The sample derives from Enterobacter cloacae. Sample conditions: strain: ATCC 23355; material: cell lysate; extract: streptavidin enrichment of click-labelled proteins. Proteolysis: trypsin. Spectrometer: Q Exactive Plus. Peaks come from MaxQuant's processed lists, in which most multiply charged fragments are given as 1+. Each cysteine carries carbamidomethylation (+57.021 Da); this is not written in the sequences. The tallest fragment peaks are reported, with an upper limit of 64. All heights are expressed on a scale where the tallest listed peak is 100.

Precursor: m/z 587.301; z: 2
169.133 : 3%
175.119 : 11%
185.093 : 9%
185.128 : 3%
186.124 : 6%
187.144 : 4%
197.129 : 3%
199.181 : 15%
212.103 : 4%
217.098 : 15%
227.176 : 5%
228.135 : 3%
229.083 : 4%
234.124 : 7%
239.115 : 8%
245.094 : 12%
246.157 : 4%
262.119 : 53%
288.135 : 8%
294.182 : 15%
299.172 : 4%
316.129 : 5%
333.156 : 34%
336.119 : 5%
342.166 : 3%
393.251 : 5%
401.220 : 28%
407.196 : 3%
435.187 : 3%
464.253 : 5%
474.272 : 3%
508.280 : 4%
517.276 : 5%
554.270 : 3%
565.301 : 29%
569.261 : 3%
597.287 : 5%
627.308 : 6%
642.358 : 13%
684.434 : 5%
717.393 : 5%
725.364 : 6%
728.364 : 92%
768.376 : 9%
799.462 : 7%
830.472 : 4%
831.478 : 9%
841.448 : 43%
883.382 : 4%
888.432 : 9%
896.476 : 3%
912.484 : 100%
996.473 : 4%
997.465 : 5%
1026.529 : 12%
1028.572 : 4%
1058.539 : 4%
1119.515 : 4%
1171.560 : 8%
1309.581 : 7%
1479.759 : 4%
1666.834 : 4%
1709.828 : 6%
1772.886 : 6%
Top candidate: FNALYGDVFK (65%); alternatively FNAIYGDVFK (35%)
The I/L forms fit the peaks equally well.
Precursor neutral mass: 1172.587 Da
Identified fragments (first sequence): 185.13 -> internal AL, 234.12 -> a(2), 245.09 -> b(2)-NH3, 262.12 -> b(2), 294.18 -> y(2), 299.17 -> internal NAL, 316.13 -> b(3)-NH3, 333.16 -> b(3), 336.12 -> internal YGD, 393.25 -> y(3), 435.19 -> internal YGDV, 508.28 -> y(4), 565.30 -> y(5), 728.36 -> y(6), 841.45 -> y(7), 912.48 -> y(8), 1026.53 -> y(9)